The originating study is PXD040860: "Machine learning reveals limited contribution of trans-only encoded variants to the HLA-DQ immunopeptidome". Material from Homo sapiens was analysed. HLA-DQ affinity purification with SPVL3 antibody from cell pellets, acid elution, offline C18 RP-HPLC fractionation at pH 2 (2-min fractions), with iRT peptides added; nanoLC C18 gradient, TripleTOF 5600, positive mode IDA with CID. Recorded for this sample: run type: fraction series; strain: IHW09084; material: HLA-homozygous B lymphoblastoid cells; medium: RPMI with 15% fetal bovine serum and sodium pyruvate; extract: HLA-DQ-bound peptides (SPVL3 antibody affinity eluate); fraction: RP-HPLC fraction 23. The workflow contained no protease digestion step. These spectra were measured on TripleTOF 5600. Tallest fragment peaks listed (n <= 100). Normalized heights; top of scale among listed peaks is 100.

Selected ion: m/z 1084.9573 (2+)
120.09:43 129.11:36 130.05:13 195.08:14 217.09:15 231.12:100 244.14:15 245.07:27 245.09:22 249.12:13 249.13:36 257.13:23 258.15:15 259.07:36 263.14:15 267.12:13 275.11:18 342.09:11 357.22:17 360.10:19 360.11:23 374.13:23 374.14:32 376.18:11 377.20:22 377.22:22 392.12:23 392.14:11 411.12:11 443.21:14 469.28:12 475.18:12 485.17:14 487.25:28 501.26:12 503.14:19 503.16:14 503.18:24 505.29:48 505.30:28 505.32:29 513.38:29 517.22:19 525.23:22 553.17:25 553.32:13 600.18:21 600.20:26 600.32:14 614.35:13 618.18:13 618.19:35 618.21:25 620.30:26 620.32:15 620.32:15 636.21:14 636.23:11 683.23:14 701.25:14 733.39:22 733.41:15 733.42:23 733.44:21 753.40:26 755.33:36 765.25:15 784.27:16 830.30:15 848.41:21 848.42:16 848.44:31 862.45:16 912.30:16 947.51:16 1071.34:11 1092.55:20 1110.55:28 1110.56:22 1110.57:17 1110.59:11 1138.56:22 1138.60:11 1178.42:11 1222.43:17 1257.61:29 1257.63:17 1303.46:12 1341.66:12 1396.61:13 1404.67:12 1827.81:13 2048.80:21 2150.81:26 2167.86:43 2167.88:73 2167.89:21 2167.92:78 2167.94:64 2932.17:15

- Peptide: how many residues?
  A total of 17 residues.

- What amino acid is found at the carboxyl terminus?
  T (threonine).

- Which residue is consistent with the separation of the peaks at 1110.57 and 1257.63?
  The peaks are 147.06 apart, matching phenylalanine (F) with residue mass 147.07.

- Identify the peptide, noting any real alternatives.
  EFDEDEM[Oxidation]FYVDLDKKET
Certainty: confident

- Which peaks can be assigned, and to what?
  374.14 b3-H2O
392.14 b3
503.18 b4-H2O
505.30 y4
618.21 b5-H2O
620.32 y10-H2O++
620.32 y5
636.21 b5
733.41 y6
765.25 b6
848.44 y7
912.30 b7
947.51 y8
1092.55 y9-H2O
1110.57 y9
1222.43 b9
1257.63 y10
1303.46 b10-H2O
1404.67 y11

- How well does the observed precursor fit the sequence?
  Against the calculated m/z of 1084.9645, the error is -6.6 ppm.

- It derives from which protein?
  HLA class II histocompatibility antigen, DP alpha 1 chain (HLA-DPA1, P20036), residues 56 to 72.